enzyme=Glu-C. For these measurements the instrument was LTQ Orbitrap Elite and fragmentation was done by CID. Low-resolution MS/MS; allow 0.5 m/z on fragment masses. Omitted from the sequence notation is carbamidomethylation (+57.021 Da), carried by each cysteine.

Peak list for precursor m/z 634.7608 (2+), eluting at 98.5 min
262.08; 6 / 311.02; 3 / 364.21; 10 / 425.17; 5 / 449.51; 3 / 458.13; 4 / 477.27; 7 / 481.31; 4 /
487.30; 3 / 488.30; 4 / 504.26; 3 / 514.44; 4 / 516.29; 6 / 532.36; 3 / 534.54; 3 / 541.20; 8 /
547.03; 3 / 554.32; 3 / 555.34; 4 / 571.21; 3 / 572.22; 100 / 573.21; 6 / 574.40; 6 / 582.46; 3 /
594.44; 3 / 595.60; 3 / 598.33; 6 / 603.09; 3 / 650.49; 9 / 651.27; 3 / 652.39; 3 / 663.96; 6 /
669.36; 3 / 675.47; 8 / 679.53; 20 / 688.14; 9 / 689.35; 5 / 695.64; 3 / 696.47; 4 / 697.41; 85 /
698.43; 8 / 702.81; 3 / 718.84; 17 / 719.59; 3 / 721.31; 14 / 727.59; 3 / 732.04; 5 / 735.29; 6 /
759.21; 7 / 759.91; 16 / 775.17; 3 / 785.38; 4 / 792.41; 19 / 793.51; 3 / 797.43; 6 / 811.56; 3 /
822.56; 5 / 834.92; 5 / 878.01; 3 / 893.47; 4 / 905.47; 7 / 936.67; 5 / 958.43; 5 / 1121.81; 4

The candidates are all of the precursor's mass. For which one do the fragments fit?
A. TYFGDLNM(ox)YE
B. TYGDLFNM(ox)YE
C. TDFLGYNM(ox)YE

TDFLGYNM(ox)YE, listed as C. The matched b and y ions number 7 for A, 8 for B and 13 for C.

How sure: secure
Fragment annotation: 364.21 b3, 458.13 y3, 477.27 b4, 516.29 b5-18, 554.32 y4-18, 572.22 y4, 573.21 y4+i, 669.36 a6, 697.41 b6, 698.43 b6+i, 735.29 y5, 792.41 y6, 811.56 b7, 905.47 y7, 958.43 b8